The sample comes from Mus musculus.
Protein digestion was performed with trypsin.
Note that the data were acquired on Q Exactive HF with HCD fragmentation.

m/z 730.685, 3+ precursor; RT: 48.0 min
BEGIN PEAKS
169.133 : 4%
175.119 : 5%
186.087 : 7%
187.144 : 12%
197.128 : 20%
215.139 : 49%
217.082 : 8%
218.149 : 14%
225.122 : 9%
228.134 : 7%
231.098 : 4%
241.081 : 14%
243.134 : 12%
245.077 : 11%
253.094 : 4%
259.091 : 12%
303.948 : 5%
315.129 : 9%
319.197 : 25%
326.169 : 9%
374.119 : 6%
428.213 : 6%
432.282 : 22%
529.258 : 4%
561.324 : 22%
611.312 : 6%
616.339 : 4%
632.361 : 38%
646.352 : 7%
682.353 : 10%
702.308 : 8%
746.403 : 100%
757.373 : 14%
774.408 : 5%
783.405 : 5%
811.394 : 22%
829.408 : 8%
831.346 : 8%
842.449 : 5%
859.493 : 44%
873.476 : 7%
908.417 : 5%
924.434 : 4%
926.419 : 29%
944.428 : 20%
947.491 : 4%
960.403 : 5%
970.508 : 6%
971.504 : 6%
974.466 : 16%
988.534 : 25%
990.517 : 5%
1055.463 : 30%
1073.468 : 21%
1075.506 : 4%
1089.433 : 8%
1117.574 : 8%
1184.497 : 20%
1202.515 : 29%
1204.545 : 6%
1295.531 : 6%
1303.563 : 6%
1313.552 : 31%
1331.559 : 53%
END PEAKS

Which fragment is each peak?
- NA internal, 186.087
- a2, 215.139
- ED-CO internal, 217.082
- y2, 218.149
- b2-H2O, 225.122
- IN internal, 228.134
- TE internal, 231.098
- EE-H2O internal, 241.081
- b2, 243.134
- ED internal, 245.077
- EE internal, 259.091
- NAE internal, 315.129
- y3, 319.197
- b3-H2O, 326.169
- EDE internal, 374.119
- EINA internal, 428.213
- y4, 432.282
- y5, 561.324
- b5-H2O, 611.312
- y6, 632.361
- b6-H2O, 682.353
- y7, 746.403
- b7-H2O, 811.394
- b7, 829.408
- y8, 859.493
- b8-H2O, 926.419
- b8, 944.428
- y9-NH3, 971.504
- y17++, 974.466
- y9, 988.534
- b9-H2O, 1055.463
- b9, 1073.468
- y10, 1117.574
- b10-H2O, 1184.497
- b10, 1202.515
- a11, 1303.563
- b11-H2O, 1313.552
- b11, 1331.559

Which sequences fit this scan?
ELTERAEDEEEINAELTAK
Assignment confidence: near certain, 99%

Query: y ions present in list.
y2, y3, y4, y5, y6, y7, y8, y9, y10 and y17.

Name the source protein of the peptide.
Myosin-4 (Myh4, Q5SX39), residues 925 to 943.

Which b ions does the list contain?
b2, b7, b8, b9, b10 and b11.